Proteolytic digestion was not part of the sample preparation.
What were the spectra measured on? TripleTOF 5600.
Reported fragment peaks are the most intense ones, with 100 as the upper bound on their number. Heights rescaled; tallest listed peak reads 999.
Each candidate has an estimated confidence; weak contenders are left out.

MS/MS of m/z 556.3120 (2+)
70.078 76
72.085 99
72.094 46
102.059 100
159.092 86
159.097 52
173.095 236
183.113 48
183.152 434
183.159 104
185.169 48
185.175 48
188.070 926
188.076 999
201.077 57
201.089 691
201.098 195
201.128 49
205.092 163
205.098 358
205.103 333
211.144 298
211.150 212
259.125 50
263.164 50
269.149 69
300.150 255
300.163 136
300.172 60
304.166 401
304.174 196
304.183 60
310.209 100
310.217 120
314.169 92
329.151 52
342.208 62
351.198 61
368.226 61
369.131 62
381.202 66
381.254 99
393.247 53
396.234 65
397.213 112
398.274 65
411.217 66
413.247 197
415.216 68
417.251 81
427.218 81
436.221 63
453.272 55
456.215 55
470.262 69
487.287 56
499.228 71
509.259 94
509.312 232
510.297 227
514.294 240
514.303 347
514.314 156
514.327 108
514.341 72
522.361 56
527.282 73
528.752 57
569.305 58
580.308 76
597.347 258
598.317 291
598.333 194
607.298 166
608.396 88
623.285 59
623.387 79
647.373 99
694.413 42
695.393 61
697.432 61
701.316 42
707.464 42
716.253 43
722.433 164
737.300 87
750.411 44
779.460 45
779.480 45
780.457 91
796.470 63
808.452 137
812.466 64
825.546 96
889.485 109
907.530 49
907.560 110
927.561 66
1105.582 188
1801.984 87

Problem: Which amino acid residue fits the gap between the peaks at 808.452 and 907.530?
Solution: Peak-to-peak difference 99.078; matches valine (V), residue mass 99.068.

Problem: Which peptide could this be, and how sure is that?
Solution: AEVLGQPIVW
Estimated probability: 0.99

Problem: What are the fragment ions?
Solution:
  159.092 immonium W
  173.095 a2
  201.089 b2
  205.098 y1
  300.150 b3
  304.166 y2
  413.247 b4
  417.251 y3
  470.262 b5
  514.303 y4
  580.308 b6-H2O
  598.317 b6
  808.452 b8
  812.466 y7
  907.530 b9